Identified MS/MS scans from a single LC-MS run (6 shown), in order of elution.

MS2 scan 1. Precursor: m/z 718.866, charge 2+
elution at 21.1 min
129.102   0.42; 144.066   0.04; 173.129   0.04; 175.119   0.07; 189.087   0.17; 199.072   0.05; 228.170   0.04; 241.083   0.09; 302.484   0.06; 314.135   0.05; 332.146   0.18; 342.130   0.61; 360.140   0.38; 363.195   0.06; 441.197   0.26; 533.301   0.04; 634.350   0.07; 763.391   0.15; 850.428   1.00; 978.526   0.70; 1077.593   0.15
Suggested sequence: [Acetyl]-TDTVKSETAVSTR
Confidence: almost certain
Lower-ranked matches: n/a
Mods: acetylation on the N-terminus; Formula: C58H101N17O25; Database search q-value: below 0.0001
Marked peaks: 850.43 y8 | 978.53 y9 | 342.13 b3-H2O | 360.14 b3 | 441.20 b4-H2O | 332.15 a3 | 189.09 internal ST | 1077.59 y10 | 763.39 y7 | 241.08 b2-H2O | 175.12 y1 | 634.35 y6 | 363.20 y3 | 533.30 y5 | 228.17 internal VK | 144.07 b1

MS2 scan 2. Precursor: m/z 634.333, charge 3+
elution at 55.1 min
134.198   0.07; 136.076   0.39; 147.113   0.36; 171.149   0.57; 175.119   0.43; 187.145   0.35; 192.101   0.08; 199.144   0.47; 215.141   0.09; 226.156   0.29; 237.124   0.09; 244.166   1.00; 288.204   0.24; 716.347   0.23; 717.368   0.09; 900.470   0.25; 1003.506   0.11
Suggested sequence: RYPGNQLAHC[Carbamidomethyl]FSILPK
Confidence: highly likely
Lower-ranked matches: n/a
Mods: carbamidomethylation on C10; Formula: C86H133N25O22S; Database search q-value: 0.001
Marked peaks: 244.17 y2 | 136.08 immonium Y | 147.11 y1 | 226.16 y2-H2O | 900.47 b8 | 716.35 b6

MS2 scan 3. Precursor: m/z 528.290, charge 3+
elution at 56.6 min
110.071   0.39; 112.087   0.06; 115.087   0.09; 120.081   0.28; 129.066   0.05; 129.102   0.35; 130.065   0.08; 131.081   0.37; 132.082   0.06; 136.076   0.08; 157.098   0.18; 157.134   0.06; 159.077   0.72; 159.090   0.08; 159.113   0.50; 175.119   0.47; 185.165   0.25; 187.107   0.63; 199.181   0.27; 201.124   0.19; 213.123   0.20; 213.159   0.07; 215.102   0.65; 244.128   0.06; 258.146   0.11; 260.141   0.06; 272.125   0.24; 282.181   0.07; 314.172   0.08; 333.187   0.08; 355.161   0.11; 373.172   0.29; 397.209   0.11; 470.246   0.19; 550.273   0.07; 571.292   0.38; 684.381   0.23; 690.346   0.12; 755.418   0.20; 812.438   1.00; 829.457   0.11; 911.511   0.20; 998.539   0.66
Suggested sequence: TGVDVISVGALTHSAR
Confidence: almost certain
Lower-ranked matches: n/a
Mods: none; Formula: C67H115N21O23; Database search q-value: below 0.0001
Marked peaks: 812.44 y8 | 159.08 b2 | 998.54 y10 | 215.10 internal VD | 187.11 internal SV | 159.11 internal SV-CO | 175.12 y1 | 110.07 immonium H | 571.29 y5 | 131.08 a2 | 129.10 internal GV-CO | 373.17 b4 | 185.17 internal VI-CO | 272.13 internal GVD | 684.38 y6 | 755.42 y7 | 911.51 y9 | 201.12 internal IS | 470.25 y4 | 157.10 internal GV | 355.16 b4-H2O | 258.15 b3 | 333.19 y3 | 314.17 internal VDV | 213.16 internal VI | 244.13 internal SVG | 112.09 immonium R-NH3 | 129.07 internal GA

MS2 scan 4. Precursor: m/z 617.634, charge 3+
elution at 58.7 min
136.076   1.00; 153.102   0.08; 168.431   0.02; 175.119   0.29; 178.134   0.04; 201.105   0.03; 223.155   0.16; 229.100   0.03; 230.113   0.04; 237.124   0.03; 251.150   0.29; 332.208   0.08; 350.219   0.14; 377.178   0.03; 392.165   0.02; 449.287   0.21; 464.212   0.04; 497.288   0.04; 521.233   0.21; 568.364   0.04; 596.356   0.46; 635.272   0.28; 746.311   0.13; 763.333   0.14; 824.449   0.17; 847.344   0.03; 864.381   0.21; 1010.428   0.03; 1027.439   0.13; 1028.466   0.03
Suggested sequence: HLVVFPMYTQNGSSDR
Confidence: almost certain
Lower-ranked matches: n/a
Mods: none; Formula: C81H123N23O25S; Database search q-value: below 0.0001
Marked peaks: 136.08 immonium Y | 596.36 b5 | 251.15 b2 | 175.12 y1 | 635.27 y6 | 864.38 y8 | 521.23 y5 | 449.29 b4 | 824.45 b7 | 223.16 a2 | 763.33 y7 | 350.22 b3 | 1027.44 y9 | 746.31 y7-NH3 | 332.21 b3-H2O | 230.11 internal TQ | 568.36 a5 | 464.21 y4 | 201.11 internal PM-CO | 377.18 y3 | 229.10 internal PM | 392.17 internal PMY

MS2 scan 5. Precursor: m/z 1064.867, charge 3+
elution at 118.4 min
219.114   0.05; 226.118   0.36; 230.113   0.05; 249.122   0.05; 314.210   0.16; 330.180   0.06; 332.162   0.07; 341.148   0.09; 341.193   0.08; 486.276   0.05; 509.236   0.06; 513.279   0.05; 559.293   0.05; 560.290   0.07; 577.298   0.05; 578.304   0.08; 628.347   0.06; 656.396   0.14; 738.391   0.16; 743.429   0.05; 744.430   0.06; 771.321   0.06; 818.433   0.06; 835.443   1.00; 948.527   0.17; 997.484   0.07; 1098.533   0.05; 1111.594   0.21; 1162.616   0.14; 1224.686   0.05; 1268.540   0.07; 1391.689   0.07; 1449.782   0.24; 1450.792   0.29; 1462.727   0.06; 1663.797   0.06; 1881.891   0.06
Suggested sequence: TITPQDSVEDLIAFAEANDVDLPPQATHGK
Confidence: highly likely
Lower-ranked matches: n/a
Mods: none; Formula: C139H218N36O50; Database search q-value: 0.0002
Marked peaks: 835.44 y8 | 226.12 internal PQ | 948.53 y9 | 738.39 y7 | 1162.62 y11 | 341.15 internal PQD | 341.19 y3 | 1391.69 y13 | 1462.73 y14 | 219.11 internal AF | 513.28 y5

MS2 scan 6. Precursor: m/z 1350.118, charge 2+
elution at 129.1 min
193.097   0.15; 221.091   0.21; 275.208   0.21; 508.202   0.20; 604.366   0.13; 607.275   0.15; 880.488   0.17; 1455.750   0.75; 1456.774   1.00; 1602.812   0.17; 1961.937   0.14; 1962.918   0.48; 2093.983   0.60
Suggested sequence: GYTDAVMDDEFPLSMFFETLDKK
Confidence: highly likely
Lower-ranked matches: n/a
Mods: none; Formula: C122H179N25O40S2; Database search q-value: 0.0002
Marked peaks: 1455.75 y12 | 221.09 b2 | 275.21 y2 | 508.20 b5 | 1602.81 y13 | 880.49 y7 | 607.28 b6 | 193.10 a2 | 1961.94 y16 | 604.37 y5

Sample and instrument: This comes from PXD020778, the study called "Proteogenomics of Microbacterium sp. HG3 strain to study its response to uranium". The sample was sourced from Microbacterium sp. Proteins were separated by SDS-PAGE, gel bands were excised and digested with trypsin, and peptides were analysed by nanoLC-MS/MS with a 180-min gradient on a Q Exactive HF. Conditions of this sample: strain: HG3. Protease used: trypsin. Instrument used: Q Exactive HF.